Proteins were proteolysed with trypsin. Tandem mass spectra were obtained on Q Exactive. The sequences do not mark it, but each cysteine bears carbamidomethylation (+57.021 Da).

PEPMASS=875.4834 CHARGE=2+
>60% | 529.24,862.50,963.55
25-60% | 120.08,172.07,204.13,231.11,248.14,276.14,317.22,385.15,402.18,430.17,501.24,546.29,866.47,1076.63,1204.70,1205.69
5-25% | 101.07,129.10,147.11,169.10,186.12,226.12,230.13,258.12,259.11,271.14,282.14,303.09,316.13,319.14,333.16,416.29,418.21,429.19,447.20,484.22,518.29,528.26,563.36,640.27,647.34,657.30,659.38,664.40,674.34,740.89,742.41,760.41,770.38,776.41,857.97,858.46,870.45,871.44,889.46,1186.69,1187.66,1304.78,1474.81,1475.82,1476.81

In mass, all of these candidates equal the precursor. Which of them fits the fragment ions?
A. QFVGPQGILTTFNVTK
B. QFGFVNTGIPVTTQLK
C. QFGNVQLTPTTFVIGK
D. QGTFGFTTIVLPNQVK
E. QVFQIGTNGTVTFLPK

It's C: QFGNVQLTPTTFVIGK.

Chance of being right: 0.99
Labelled peaks: 101.07: a1, 120.08: imm F, 129.10: y1-H2O, 147.11: y1, 172.07: internal GN, 186.12: y2-H2O, 204.13: y2, 248.14: a2, 258.12: b2-H2O, 259.11: b2-NH3, 271.14: internal GNV, 276.14: b2, 316.13: b3-NH3, 317.22: y3, 319.14: internal FGN, 333.16: b3, 416.29: y4, 418.21: internal FGNV, 429.19: b4-H2O, 430.17: b4-NH3, 447.20: b4, 528.26: b5-H2O, 529.24: b5-NH3, 546.29: internal PTTFV, 563.36: y5, 657.30: b6-NH3, 659.38: internal PTTFVI, 664.40: y6, 770.38: b7-NH3, 862.50: y8, 866.47: precursor-H2O 2+, 870.45: b8-H2O, 871.44: b8-NH3, 963.55: y9, 1076.63: y10, 1186.69: y11-H2O, 1187.66: y11-NH3, 1204.70: y11, 1474.81: y14, 1475.82: y14 13C, 1476.81: y14 13C2